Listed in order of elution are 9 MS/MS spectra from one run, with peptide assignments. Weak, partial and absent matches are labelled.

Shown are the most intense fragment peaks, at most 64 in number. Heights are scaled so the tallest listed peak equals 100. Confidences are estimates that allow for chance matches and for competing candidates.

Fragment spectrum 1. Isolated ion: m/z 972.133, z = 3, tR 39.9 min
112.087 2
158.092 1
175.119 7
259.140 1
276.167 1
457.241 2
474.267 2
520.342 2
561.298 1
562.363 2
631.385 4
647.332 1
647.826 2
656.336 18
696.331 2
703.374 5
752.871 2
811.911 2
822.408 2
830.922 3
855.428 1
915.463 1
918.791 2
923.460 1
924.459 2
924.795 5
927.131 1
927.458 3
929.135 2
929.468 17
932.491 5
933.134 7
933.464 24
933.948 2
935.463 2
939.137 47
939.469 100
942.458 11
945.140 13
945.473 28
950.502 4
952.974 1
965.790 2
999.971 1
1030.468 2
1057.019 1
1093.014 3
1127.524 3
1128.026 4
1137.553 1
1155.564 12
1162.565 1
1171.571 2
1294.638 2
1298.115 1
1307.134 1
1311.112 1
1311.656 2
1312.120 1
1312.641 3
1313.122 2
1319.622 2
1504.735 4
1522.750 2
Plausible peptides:
1) (+304.21)-TRS(+79.97)WDSSSPVDRPEPEAASPTTR via the M+1 peak (confidence 0.98)
Mods: a TMTpro tag on the N-terminus and phosphorylation on S3
Formula: C113[13C]7H191N34[15N]2O46P
Calculated monoisotopic mass: 2912.3626 Da
Backbone bonds with an ion: 14 of 22
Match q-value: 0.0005
Protein: Zinc finger C3HC-type protein 1 (ZC3HC1, Q86WB0)
Location: 352-374
What each peak is: y1 (175.12), y2 (276.17), y4 (474.27), y5 (561.30), y7 (703.37), y9 (929.47), y11 (1155.56), y12 (1311.66), y12^2 (656.34), y15^2 (811.91), y16^2 (855.43), y18^2 (942.46), y19^2 (999.97), y20^2 (1093.01), b2 (562.36), b5 (1030.47), y1-NH3 (158.09), y2-NH3 (259.14), y4-NH3 (457.24), y11-H2O (1137.55), y12-NH3 (1294.64), y12-H2O^2 (647.33), y12-NH3^2 (647.83), y18-NH3^2 (933.95), y21-H3PO4^2 (1127.52), b3-H3PO4 (631.39), b5-H3PO4 (932.49), b11-H3PO4 (1504.74), b11-H3PO4^2 (752.87), b12-H3PO4^2 (830.92), b16-H3PO4^2 (1057.02), b19-H3PO4^2 (1171.57), parent-H3PO4^3 (939.14), parent-H2O^3 (965.79), Imm-R-NH3 (112.09), parent-H3PO4^3+i (939.47), y21-H3PO4^2+i (1128.03)

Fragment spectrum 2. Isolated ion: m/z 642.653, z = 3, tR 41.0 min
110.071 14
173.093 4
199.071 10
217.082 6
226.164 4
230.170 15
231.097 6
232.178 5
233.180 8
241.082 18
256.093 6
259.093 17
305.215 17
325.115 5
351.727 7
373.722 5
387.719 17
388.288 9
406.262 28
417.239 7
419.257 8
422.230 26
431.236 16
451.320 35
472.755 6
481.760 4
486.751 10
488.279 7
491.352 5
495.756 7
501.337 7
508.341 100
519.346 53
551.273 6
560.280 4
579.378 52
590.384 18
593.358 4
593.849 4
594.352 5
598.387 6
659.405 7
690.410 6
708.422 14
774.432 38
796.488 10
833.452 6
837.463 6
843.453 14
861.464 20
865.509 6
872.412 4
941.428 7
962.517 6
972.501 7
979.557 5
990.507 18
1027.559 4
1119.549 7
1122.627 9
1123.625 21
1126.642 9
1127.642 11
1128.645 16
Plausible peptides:
1) (+304.21)-TIAS(+79.97)DSEEEAGK(+304.21) via the M+1 peak (confidence 0.99)
Mods: a TMTpro tag on the N-terminus, phosphorylation on S4 and a TMTpro tag on K12
Formula: C65[13C]14H132N15[15N]4O33P
Calculated monoisotopic mass: 1923.9324 Da
Backbone bonds with an ion: 9 of 11
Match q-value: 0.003
Protein: Protein IWS1 homolog (IWS1, Q96ST2)
Location: 435-446
What each peak is: y1 (451.32), y1^2 (226.16), y2 (508.34), y3 (579.38), y4 (708.42), y5 (837.46), b1 (406.26), b2 (519.35), b3 (590.38), b5 (872.41), y4-H2O (690.41), b2-H2O (501.34), b4-H3PO4 (659.41), b5-H3PO4 (774.43), b6-H3PO4 (861.46), b6-H2O (941.43), b7-H3PO4 (990.51), b8-H3PO4 (1119.55), a2 (491.35), int SE-H2O (199.07), int SE (217.08), int EE-CO (231.10), int EE-H2O (241.08), int EE (259.09), whole tag (305.22)

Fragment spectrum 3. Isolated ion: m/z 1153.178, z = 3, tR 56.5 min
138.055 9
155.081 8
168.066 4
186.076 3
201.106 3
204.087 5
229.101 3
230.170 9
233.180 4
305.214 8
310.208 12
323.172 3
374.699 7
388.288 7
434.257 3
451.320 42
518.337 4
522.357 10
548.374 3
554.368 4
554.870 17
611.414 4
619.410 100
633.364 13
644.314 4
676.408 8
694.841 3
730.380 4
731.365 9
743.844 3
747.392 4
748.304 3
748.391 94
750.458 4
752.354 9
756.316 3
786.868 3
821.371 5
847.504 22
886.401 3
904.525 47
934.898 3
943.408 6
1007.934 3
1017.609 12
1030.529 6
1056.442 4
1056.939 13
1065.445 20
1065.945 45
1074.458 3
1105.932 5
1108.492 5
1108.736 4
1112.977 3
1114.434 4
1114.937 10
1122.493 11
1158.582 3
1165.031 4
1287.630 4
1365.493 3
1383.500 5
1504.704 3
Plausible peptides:
1) (+304.21)-GRDDPGQQETDS(+79.97)S(+79.97)EDEDIIGPMPAK(+304.21) via the M+2 peak (confidence 0.98)
Mods: a TMTpro tag on the N-terminus, phosphorylation on S12, phosphorylation on S13 and a TMTpro tag on K25
Formula: C124[13C]14H223N33[15N]4O59P2S
Calculated monoisotopic mass: 3454.5134 Da
Backbone bonds with an ion: 14 of 24
Protein: GPALPP motifs-containing protein 1 (GPALPP1, Q8IXQ4)
Location: 129-153
What each peak is: y1 (451.32), y2 (522.36), y3 (619.41), y3^2 (310.21), y5 (847.50), y6 (904.53), y7 (1017.61), b2 (518.34), b3 (633.36), b4 (748.39), b4^2 (374.70), b7 (1030.53), b8 (1158.58), b9 (1287.63), b9^2 (644.31), b10^2 (694.84), b11^2 (752.35), b4-H2O (730.38), b4-NH3 (731.37), b11-NH3^2 (743.84), b12-H3PO4^2 (786.87), b17-H3PO4^2 (1114.43), int PG (155.08), int PM-CO (201.11), int PM (229.10), whole tag (305.21), b17-H3PO4^2+i (1114.94)

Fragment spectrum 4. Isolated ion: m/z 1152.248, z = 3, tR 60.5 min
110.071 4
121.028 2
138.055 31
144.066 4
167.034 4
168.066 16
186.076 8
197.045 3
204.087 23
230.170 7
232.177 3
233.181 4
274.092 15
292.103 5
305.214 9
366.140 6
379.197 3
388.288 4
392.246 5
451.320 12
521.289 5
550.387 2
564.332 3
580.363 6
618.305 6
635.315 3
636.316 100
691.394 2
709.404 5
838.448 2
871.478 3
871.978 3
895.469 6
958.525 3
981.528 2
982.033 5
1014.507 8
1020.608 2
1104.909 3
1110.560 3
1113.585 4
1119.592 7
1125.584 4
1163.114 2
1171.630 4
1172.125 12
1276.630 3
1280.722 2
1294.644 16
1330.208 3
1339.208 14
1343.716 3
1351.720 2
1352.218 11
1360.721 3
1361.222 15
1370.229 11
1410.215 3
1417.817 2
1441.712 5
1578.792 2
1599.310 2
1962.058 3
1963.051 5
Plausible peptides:
1) (+304.21)-SEDPPTT(+79.97)PIRGNLLHFPSSQGEEEK(+304.21) via the M+1 peak (confidence 0.80)
2) (+304.21)-SEDPPT(+79.97)TPIRGNLLHFPSSQGEEEK(+304.21) via the M+1 peak (confidence 0.15)
Too few site-determining ions to place the modification firmly.
Protein: TP53-binding protein 1 (TP53BP1, Q12888)
Location: 1050-1074
What each peak is (best match): y1 (451.32), y2 (580.36), y3 (709.40), y4 (838.45), y5 (895.47), y7 (1110.56), y9 (1294.64), y10 (1441.71), y18^2 (1171.63), b1 (392.25), b2 (521.29), b3 (636.32), y3-H2O (691.39), y9-H2O (1276.63), y18-NH3^2 (1163.11), y22-H3PO4^2 (1360.72), b3-H2O (618.31), b7-H3PO4 (1014.51), Imm-H (110.07), whole tag (305.21), y18^2+i (1172.13), y22-H3PO4^2+i (1361.22)

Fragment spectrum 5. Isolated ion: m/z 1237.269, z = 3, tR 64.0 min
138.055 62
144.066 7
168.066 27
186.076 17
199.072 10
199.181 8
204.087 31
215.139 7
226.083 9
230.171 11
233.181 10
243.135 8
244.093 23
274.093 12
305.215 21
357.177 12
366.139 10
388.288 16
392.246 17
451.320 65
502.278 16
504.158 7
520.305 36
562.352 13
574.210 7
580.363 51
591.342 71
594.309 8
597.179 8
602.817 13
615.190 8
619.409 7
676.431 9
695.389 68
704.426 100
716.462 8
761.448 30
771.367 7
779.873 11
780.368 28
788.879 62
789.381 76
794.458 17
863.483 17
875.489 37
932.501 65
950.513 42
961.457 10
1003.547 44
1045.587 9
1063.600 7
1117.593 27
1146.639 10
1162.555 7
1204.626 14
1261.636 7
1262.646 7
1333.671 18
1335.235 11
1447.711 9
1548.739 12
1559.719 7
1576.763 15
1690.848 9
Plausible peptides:
1) (+304.21)-SQALGNQNSENEILLEGDDDTLSS(+79.97)VDEK(+304.21) via the M+1 peak (confidence 0.90)
Mods: a TMTpro tag on the N-terminus, phosphorylation on S24 and a TMTpro tag on K28
Formula: C138[13C]14H249N36[15N]4O64P
Calculated monoisotopic mass: 3707.7548 Da
Backbone bonds with an ion: 17 of 27
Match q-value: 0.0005
Protein: Lipopolysaccharide-responsive and beige-like anchor protein (LRBA, P50851)
Location: 2042-2069
What each peak is: y1 (451.32), y2 (580.36), y3 (695.39), y4 (794.46), y5 (961.46), y25^2 (1559.72), b1 (392.25), b2 (520.31), b3 (591.34), b4 (704.43), b5 (761.45), b6 (875.49), b7 (1003.55), b8 (1117.59), b9 (1204.63), b10 (1333.67), b11 (1447.71), b12 (1576.76), y2-H2O (562.35), y5-H3PO4 (863.48), y6-H3PO4 (950.51), y7-H3PO4 (1063.60), a4 (676.43), int TL (215.14), int EN-H2O (226.08), int EI (243.14), int EN (244.09), int NEI (357.18), whole tag (305.22)

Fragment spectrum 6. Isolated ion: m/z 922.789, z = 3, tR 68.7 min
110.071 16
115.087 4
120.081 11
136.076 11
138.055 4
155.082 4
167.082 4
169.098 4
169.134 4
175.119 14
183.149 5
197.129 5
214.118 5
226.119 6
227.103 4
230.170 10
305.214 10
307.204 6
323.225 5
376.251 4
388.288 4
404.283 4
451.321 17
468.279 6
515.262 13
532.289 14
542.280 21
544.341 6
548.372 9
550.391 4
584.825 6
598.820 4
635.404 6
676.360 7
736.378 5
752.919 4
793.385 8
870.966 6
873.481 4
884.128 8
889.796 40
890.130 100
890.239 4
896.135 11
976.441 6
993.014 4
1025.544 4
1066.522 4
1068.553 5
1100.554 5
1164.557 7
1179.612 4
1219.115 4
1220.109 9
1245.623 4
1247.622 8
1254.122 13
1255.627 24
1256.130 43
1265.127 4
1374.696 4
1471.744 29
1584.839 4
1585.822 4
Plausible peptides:
1) (+304.21)-YFS(+79.97)NERIPPIIEESSSPPYR via the M+1 peak (confidence 0.99)
Mods: a TMTpro tag on the N-terminus and phosphorylation on S3
Formula: C116[13C]7H187N28[15N]2O40P
Calculated monoisotopic mass: 2764.3434 Da
Backbone bonds with an ion: 9 of 19
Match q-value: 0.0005
Protein: Connector enhancer of kinase suppressor of ras 3 (CNKSR3, Q6P9H4)
Location: 464-483
What each peak is: y1 (175.12), y4 (532.29), y7 (793.39), y10 (1164.56), y12 (1374.70), y13 (1471.74), y13^2 (736.38), y14 (1584.84), y15^2 (870.97), b1 (468.28), y4-NH3 (515.26), y19-H3PO4^2 (1100.55), b6-H3PO4^2 (542.28), b7-H3PO4^2 (598.82), b12-H3PO4^2 (873.48), b16-H3PO4^2 (1068.55), parent-H3PO4^3 (889.80), Imm-F (120.08), Imm-Y (136.08), whole tag (305.21), parent-H3PO4^3+i (890.13)

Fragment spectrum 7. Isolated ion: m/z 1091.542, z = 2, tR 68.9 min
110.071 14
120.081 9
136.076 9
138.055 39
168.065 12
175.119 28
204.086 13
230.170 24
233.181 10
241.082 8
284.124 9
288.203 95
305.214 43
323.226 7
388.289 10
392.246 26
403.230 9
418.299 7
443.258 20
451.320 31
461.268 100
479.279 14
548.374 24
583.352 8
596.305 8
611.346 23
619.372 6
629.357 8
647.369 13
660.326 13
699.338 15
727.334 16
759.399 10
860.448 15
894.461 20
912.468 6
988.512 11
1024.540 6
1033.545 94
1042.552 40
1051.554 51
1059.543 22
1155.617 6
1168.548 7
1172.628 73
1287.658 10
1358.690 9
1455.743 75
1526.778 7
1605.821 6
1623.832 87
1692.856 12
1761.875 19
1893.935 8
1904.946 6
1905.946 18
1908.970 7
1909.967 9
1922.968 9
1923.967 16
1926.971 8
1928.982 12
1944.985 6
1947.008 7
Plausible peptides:
1) (+304.21)-SS(+79.97)PAPADIAQTVQEDLR (confidence 0.99)
Mods: a TMTpro tag on the N-terminus and phosphorylation on S2
Formula: C83[13C]7H150N23[15N]2O35P
Calculated monoisotopic mass: 2181.0639 Da
Backbone bonds with an ion: 15 of 16
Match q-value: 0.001
Protein: Ras GTPase-activating protein-binding protein 1 (G3BP1, Q13283)
Location: 231-247
What each peak is: y1 (175.12), y2 (288.20), y3 (403.23), y5 (660.33), y6 (759.40), y7 (860.45), y8 (988.51), y9 (1059.54), y10 (1172.63), y11 (1287.66), y12 (1358.69), y13 (1455.74), y14 (1526.78), y15 (1623.83), b1 (392.25), b4 (727.33), y15-H2O (1605.82), y16-H3PO4 (1692.86), b2-H3PO4 (461.27), b4-H3PO4 (629.36), b7-H3PO4 (912.47), b16-H3PO4 (1909.97), a4 (699.34), parent-H3PO4^2 (1042.55), int PAD (284.12), int PADIAQ (596.31), whole tag (305.21)

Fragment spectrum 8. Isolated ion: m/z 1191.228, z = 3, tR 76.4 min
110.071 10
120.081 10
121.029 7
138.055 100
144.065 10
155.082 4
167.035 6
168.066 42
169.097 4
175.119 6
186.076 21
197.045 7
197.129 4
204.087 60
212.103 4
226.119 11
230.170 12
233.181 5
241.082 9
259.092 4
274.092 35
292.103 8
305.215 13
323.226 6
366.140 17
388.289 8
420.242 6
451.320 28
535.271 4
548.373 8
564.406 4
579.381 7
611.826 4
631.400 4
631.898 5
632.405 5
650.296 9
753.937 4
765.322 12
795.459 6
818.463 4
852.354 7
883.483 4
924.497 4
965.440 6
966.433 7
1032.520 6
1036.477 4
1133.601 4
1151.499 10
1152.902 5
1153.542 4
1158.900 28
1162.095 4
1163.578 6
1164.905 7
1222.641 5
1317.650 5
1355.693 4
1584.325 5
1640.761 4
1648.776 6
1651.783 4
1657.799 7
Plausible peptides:
1) (+304.21)-DDDDSIADFLNS(+79.97)DEEEDRVSLQNLK(+304.21) via the M+1 peak (confidence 0.50)
2) (+304.21)-DDDDSIADFLNSDEEEDRVS(+79.97)LQNLK(+304.21) via the M+1 peak (confidence 0.30)
3) (+304.21)-DDDDSIADFLN(+0.98)S(+79.97)DEEEDRVSLQNLK(+304.21) (confidence 0.05)
Protein: Zinc finger HIT domain-containing protein 3 (ZNHIT3, Q15649)
Location: 69-93
What each peak is (best match): y1 (451.32), y2 (564.41), y8^2 (631.40), b1 (420.24), b2 (535.27), b3 (650.30), b4 (765.32), b5 (852.35), b6 (965.44), b7 (1036.48), b8 (1151.50), Imm-F (120.08), whole tag (305.22), y8^2+i (631.90), y8^2+2i (632.41)

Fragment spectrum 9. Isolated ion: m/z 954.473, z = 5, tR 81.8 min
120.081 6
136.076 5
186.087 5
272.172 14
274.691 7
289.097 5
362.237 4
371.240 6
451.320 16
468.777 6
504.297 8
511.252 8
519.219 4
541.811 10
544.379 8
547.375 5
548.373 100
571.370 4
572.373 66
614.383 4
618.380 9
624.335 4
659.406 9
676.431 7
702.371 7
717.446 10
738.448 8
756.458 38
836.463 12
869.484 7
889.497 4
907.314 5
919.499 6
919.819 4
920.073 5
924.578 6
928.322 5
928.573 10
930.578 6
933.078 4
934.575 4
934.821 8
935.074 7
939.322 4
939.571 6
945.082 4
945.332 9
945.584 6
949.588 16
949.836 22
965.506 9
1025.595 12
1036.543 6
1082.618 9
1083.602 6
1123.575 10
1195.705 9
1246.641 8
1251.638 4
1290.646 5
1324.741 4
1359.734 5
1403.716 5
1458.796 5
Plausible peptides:
1) (+304.21)-GPLPSPTAGLEESSGQGPSS(+79.97)PVALLGQVQDFQQSAEC(+57.02)QPK(+304.21) via the M+1 peak (confidence 0.45)
2) (+304.21)-GPLPSPTAGLEESSGQGPS(+79.97)SPVALLGQVQDFQQSAEC(+57.02)QPK(+304.21) via the M+1 peak (confidence 0.10)
3) (+304.21)-GPLPSPTAGLEES(+79.97)SGQGPSSPVALLGQVQDFQQSAEC(+57.02)QPK(+304.21) via the M+1 peak (confidence 0.10)
4) (+304.21)-GPLPSPTAGLEESS(+79.97)GQGPSSPVALLGQVQDFQQSAEC(+57.02)QPK(+304.21) via the M+1 peak (confidence 0.10)
Too few site-determining ions to place the modification firmly.
What each peak is (best match): y1 (451.32), y2 (548.37), y2^2 (274.69), y3 (676.43), y4 (836.46), y5 (965.51), y6 (1036.54), y7 (1123.58), y8 (1251.64), b1 (362.24), b3 (572.37), b5 (756.46), b8 (1025.60), b9 (1082.62), b10 (1195.71), b11 (1324.74), y3-NH3 (659.41), b5-H2O (738.45), a3 (544.38), int GQ (186.09), int C(+57.02)Q (289.10), int PSPTAG (511.25), int QDFQ (519.22), Imm-F (120.08)

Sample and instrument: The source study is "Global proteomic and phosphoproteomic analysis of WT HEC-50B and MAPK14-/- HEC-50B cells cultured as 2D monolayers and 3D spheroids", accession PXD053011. Sample organism: Homo sapiens. CSK lysis, reduction/alkylation, LysC/trypsin digestion, TMTpro 16plex labelling, pooling, high pH reversed-phase fractionation, Fe-NTA phosphopeptide enrichment; nanoLC on Aurora C18, 100 min gradient, Orbitrap Exploris 480 turboTMTpro, HCD. Sample details: strain: HEC-50B; material: cells; time: 12 days culture; extract: phosphopeptides (Fe-NTA enrichment); mixed conditions: wild type and MAPK14 knockout, 2D monolayer and 3D spheroid; fraction: 4. Protease used: trypsin. The fragmentation method was HCD, and the measurements were made on Orbitrap Exploris 480.